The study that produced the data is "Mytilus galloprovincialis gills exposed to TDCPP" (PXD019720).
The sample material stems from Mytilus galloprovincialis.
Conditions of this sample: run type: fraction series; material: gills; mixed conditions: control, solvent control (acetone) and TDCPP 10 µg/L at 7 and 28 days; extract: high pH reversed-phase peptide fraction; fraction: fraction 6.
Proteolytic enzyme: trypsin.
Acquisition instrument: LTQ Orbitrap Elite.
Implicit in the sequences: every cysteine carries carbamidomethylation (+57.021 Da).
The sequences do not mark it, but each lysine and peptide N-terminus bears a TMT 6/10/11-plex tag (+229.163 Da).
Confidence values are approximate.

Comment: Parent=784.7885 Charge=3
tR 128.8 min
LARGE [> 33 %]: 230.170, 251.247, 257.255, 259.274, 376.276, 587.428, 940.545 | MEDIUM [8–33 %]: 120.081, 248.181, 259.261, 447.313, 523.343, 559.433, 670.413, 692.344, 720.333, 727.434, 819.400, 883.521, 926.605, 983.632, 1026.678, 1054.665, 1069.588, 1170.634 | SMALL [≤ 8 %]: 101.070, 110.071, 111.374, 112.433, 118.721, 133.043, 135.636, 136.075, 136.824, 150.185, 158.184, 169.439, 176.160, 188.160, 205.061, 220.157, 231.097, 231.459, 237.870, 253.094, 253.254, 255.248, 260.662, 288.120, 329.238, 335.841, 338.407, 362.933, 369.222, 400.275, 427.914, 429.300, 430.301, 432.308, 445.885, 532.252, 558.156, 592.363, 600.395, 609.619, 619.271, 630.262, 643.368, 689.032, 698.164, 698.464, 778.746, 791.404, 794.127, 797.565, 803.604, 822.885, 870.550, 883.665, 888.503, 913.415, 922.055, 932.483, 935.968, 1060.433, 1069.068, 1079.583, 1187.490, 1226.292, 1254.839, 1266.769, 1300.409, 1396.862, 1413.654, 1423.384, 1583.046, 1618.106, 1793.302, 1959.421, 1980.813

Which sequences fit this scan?
KPIEGAQTEGVGGFFK
Confidence: 99%
Also possible: none

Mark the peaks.
101.070 (imm Q) | 120.081 (imm F) | 230.170 (tag ion) | 288.120 (internal TEG) | 376.276 (y1) | 523.343 (y2) | 559.433 (a1) | 587.428 (b1) | 670.413 (y3) | 727.434 (y4) | 797.565 (b3) | 883.521 (y6) | 926.605 (b4) | 940.545 (y7) | 983.632 (b5) | 1054.665 (b6) | 1069.588 (y8) | 1170.634 (y9)

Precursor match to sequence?
The mass error is -0.9 ppm, as the calculated m/z is 784.7892.